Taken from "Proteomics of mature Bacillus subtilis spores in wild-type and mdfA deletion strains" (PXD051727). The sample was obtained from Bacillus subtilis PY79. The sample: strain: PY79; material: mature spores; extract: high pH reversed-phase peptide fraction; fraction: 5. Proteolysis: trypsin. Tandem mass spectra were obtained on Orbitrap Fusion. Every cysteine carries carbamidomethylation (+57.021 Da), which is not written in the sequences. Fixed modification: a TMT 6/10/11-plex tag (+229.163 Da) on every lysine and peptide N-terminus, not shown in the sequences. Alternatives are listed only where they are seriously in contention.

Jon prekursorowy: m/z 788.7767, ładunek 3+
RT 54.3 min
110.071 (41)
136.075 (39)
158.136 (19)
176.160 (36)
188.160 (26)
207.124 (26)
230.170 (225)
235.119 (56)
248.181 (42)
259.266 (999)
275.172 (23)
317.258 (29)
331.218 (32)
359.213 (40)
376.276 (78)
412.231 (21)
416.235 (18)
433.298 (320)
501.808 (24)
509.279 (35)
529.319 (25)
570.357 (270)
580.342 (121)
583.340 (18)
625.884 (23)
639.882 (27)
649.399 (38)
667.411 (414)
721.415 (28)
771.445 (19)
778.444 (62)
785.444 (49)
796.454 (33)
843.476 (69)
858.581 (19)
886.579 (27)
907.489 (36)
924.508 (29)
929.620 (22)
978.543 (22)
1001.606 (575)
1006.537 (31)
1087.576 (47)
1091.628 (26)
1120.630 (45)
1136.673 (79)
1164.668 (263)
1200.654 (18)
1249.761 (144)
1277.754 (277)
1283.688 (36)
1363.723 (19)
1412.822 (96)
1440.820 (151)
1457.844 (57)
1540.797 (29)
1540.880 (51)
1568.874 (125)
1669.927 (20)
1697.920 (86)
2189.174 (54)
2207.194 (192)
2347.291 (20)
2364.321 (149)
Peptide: EGLKDYLYQEPHGK
Est. probability: 0.99
Chemical formula: C100[13C]12H173N22[15N]3O30; Calculated mass: 2363.3094 Da; Share of listed intensity explained: 65%; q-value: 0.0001; Source protein: Spore coat protein G (cotG, P39801); Residues: 19-32; Species: Bacillus subtilis; Precursor neutral mass: 2363.308 Da; Stretches of unproven order: none
Peak identities: 110.071 Imm-H | 136.075 Imm-Y | 207.124 internal PH-CO | 230.170 intact tag | 235.119 internal PH | 331.218 a1 | 359.213 b1 | 376.276 y1 | 416.235 b2 | 433.298 y2 | 529.319 b3 | 570.357 y3 | 649.399 y4-H2O | 667.411 y4 | 778.444 y5-H2O | 796.454 y5 | 858.581 a4 | 886.579 b4 | 907.489 y6-NH3 | 924.508 y6 | 1001.606 b5 | 1087.576 y7 | 1136.673 a6 | 1164.668 b6 | 1200.654 y8 | 1249.761 a7 | 1277.754 b7 | 1363.723 y9 | 1412.822 a8 | 1440.820 b8 | 1540.880 a9 | 1568.874 b9 | 1669.927 a10 | 1697.920 b10 | 2364.321 parent